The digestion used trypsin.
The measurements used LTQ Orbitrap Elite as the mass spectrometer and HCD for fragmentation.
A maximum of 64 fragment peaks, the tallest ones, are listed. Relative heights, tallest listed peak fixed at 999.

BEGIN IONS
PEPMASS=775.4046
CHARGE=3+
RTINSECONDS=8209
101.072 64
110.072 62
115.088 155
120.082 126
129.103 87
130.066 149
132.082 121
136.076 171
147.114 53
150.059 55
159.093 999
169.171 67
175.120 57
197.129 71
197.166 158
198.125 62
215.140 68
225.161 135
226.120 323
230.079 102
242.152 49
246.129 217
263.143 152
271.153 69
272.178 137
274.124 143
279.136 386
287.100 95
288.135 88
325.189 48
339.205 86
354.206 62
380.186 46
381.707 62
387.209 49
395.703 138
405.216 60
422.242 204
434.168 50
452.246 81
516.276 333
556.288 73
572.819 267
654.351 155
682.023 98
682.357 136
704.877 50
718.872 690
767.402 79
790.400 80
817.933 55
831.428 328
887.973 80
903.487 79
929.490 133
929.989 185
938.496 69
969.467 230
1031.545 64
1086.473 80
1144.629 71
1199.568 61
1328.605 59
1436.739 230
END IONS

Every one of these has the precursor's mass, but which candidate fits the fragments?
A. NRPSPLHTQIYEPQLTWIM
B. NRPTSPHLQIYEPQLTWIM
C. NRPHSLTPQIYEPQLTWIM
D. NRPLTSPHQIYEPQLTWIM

B, NRPTSPHLQIYEPQLTWIM. Looking at matched b and y ions, we get 16 for A, 19 for B, 16 for C and 16 for D.

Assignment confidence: 99%
Peak labels: 159.093 = immonium W | 718.872 = b_12++ | 516.276 = b_9++ | 831.428 = b_14++ | 226.120 = internal-PQ | 572.819 = b_10++ | 1436.739 = b_12 | 929.989 = b_16-NH3++ | 136.076 = immonium Y | 654.351 = b_11++ | 263.143 = y_2 | 395.703 = b_7++ | 929.490 = b_16-H2O++ | 288.135 = internal-TW | 339.205 = internal-PQL | 452.246 = b_8++ | 790.400 = b_7 | 887.973 = b_15++ | 767.402 = b_13++ | 903.487 = b_8 | 556.288 = b_5 | 197.129 = internal-LT-H2O | 1144.629 = b_10 | 938.496 = b_16++ | 271.153 = b_2 | 215.140 = internal-LT | 1031.545 = b_9 | 101.072 = immonium Q | 110.072 = immonium H | 198.125 = internal-PQ-CO | 405.216 = internal-QIY | 150.059 = y_1 | 242.152 = internal-LQ